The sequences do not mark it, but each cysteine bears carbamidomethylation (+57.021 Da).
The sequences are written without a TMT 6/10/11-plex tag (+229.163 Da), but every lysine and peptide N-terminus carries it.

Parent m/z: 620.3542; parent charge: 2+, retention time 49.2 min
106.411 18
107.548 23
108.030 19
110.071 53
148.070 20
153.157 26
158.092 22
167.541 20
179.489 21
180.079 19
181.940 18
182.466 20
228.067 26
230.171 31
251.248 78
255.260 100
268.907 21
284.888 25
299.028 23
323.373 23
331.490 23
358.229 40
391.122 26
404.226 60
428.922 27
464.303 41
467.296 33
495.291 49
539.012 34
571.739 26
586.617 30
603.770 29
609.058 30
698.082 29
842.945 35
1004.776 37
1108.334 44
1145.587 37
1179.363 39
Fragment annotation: 404.23: y3, 358.23: b2, 495.29: b3, 158.09: y1-NH3, 467.30: a3, 110.07: H immonium, 230.17: cleaved tag
Best hit: GAHLLDQTR
Estimated probability: 0.25

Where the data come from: The sample was taken from Mytilus galloprovincialis. Peptides were produced with trypsin as the protease. Spectrometer: LTQ Orbitrap Elite.